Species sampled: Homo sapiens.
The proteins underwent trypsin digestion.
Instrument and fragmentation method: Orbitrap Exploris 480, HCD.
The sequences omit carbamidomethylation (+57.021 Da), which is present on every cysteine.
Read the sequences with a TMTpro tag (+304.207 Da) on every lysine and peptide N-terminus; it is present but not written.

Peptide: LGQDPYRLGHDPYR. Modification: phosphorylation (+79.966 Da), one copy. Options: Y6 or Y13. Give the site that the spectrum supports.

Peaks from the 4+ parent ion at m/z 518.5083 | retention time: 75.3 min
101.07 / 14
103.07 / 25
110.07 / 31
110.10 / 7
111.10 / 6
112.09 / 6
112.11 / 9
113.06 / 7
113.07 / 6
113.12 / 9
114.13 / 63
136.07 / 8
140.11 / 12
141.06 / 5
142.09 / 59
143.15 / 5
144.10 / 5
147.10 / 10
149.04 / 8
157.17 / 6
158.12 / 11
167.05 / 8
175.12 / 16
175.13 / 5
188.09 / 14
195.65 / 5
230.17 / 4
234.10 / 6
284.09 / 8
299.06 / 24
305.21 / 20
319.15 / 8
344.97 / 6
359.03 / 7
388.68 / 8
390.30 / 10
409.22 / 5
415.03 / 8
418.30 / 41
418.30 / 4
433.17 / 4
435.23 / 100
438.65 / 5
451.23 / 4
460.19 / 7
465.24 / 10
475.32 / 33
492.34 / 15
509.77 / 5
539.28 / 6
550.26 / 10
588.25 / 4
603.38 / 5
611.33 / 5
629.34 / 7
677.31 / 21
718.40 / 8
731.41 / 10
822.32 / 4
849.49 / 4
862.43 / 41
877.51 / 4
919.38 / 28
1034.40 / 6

The residue carrying it is Y6: LGQDPY[+79.9663]RLGHDPYR. The site that agrees with y3+ at 435.23 and y4+ at 550.26 is Y6 and not Y13.

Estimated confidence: 0.99
Explained peaks:
175.12	y1+
435.23	y3+
550.26	y4+
677.31	y10++
418.30	b1+
475.32	b2+
603.38	b3+
718.40	b4+
390.30	a1+
101.07	immonium Q
110.07	immonium H
112.09	immonium R-NH3
136.07	immonium Y
305.21	cleaved tag